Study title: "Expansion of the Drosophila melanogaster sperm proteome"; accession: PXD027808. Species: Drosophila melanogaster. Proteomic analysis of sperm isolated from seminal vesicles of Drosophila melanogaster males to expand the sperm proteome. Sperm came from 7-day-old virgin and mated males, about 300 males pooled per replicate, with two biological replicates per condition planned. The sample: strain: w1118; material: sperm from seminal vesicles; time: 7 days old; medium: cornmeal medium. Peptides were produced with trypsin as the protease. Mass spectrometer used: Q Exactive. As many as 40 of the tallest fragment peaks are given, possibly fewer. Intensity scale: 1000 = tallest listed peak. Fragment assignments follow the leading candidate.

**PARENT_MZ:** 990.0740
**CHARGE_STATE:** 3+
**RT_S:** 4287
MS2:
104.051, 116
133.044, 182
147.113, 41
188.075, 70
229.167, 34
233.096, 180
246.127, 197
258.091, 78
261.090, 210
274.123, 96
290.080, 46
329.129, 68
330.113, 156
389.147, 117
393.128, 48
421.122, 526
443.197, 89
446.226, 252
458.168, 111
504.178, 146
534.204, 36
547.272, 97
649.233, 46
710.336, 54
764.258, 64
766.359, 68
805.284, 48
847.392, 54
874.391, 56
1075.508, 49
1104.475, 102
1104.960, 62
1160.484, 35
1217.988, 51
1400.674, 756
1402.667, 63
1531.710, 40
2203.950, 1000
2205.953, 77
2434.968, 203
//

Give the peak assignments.
104.051: M immonium; 133.044: C(cam) immonium; 147.113: y1+; 233.096: a2+; 246.127: internal C[Carbamidomethyl]I-CO; 258.091: internal PC[Carbamidomethyl]; 261.090: b2+; 274.123: internal C[Carbamidomethyl]I; 290.080: internal EC[Carbamidomethyl]; 329.129: internal PC[Carbamidomethyl]A; 389.147: internal C[Carbamidomethyl]ID; 393.128: a3+; 421.122: b3+; 446.226: y4+; 458.168: internal PC[Carbamidomethyl]AE; 504.178: internal C[Carbamidomethyl]IDD; 534.204: b4+; 547.272: y5+; 649.233: b5+; 710.336: y6+; 764.258: b6+; 766.359: y13++; 847.392: y7+; 874.391: y15++; 1075.508: y9+; 1160.484: y20++; 1217.988: y21++; 1400.674: y12+; 1531.710: y13+; 2434.968: y21+

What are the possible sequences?
* MEC[Carbamidomethyl]IDDPC[Carbamidomethyl]AESEMPLDLDHYTPSDK: almost certain, 99%